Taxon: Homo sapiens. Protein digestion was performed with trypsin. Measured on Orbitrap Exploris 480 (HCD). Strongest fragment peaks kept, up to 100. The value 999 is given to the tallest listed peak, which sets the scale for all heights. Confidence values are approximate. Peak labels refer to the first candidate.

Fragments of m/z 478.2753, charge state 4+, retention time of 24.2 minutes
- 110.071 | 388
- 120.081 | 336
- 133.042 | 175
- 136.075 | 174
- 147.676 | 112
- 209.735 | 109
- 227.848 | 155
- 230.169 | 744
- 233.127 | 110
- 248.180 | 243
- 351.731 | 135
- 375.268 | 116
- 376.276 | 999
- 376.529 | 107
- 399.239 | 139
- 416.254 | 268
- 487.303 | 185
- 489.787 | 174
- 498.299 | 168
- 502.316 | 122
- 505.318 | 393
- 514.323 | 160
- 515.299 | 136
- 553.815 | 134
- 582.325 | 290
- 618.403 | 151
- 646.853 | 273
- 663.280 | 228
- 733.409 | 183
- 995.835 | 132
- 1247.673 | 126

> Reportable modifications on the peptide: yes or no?
Yes; a TMT 6/10/11-plex tag on the N-terminus, a TMT 6/10/11-plex tag on K1, deamidation on N2 and a TMT 6/10/11-plex tag on K10.

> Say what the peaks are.
- y1 +K(tmt), 376.276
- y2 +E, 505.318
- y3 +L, 618.403
- b2++ +(tmt)-K(tmt)N(deam), 351.731
- b3++ +E, 416.254
- b4++ +F, 489.787
- b5++ +Q, 553.815
- b6++ +G, 582.325
- b7++ +E, 646.853
- y2-H2O, 487.303
- immonium F, 120.081
- cleaved tag, 230.169

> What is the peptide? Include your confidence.
(tmt)-K(tmt)N(deam)EFQGELEK(tmt)
Confidence in the match: 0.99
Alternatives: none

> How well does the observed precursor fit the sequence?
A theoretical m/z of 478.2764 puts the error at -2.3 ppm.

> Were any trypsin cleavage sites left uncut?
Yes: after K1 (1 in all).